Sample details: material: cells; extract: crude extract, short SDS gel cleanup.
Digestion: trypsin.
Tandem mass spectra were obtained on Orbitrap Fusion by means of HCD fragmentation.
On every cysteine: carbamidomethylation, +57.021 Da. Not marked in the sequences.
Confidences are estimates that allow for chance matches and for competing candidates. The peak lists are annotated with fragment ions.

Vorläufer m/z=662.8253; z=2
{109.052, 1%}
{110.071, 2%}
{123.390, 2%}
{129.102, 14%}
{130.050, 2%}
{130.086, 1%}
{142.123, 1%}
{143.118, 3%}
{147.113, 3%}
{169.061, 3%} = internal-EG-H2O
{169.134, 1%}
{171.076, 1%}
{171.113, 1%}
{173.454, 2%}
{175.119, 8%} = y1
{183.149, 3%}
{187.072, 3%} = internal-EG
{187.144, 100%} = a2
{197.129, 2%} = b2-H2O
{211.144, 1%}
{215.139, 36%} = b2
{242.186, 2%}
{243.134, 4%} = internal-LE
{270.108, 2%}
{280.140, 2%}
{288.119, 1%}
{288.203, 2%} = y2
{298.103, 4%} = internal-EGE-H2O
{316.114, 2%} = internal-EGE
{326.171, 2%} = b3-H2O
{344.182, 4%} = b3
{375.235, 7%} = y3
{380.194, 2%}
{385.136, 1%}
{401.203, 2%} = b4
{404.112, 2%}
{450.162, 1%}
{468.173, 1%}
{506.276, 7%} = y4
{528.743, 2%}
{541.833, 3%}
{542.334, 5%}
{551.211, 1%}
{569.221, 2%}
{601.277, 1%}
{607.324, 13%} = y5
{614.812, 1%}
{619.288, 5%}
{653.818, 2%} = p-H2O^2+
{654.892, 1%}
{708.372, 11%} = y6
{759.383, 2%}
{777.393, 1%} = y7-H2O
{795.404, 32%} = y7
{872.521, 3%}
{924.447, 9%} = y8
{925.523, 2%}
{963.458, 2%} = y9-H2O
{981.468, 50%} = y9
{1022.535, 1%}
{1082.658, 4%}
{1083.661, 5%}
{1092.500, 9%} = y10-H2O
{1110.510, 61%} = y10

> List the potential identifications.
TLEGESTTMSLR
Probability correct: 0.99
Other possibilities: nothing close

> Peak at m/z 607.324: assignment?
m/z 607.324 is y5: the last 5 residues (TMSLR), charge 1+.

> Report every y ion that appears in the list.
y1, y2, y3, y4, y5, y6, y7, y8, y9 and y10.

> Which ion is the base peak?
That's a2 at m/z 187.144, in other words the first 2 residues (TL), charge 1+, minus CO.

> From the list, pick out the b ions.
b2, b3 and b4.